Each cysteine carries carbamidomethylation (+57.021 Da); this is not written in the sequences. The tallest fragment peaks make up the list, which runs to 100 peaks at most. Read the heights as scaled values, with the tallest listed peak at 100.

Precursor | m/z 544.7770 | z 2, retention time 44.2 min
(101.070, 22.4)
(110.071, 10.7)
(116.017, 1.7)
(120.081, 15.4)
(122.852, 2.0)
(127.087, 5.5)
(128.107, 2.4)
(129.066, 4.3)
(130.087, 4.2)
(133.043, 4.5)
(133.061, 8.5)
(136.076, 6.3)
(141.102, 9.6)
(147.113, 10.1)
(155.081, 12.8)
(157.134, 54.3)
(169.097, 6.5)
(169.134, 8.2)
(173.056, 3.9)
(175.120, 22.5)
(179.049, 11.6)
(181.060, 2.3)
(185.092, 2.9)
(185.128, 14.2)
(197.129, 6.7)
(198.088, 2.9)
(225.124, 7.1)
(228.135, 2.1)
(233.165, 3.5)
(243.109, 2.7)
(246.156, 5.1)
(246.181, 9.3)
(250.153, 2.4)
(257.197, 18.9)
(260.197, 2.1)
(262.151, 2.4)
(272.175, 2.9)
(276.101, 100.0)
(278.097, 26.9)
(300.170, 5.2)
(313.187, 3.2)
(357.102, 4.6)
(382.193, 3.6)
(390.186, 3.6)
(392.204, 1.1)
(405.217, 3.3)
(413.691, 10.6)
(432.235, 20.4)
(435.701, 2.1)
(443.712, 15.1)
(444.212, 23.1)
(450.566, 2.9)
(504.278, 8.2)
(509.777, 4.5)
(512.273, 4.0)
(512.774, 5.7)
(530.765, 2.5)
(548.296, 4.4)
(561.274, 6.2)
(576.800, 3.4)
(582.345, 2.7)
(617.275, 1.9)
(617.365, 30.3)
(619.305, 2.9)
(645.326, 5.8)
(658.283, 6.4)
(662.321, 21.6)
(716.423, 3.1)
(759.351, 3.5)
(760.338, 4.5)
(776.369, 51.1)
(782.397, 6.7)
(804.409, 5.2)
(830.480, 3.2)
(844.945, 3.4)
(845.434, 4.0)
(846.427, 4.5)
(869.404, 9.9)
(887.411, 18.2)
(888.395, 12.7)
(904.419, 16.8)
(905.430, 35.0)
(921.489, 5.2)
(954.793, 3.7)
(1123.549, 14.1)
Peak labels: 175.120 -> y1, 246.156 -> y2, 432.235 -> y3, 561.274 -> y4, 662.321 -> y5, 776.369 -> y6, 904.419 -> y7, 185.128 -> b2, 313.187 -> b3, 443.712 -> y7-H2O^2, 157.134 -> a2, 101.070 -> immonium Q
Candidates, best first:
- ALQNTEWAR [near certain, 99%]
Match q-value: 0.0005
Measured neutral mass: 1087.539 Da
Residues whose order the peaks leave open: A1-L2

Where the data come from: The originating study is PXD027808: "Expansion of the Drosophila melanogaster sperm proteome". This sample is of Drosophila melanogaster origin. Sample details: strain: w1118; material: sperm from seminal vesicles; time: 7 days old; medium: cornmeal medium. Proteins were cut into peptides with trypsin. Acquisition was done on Q Exactive.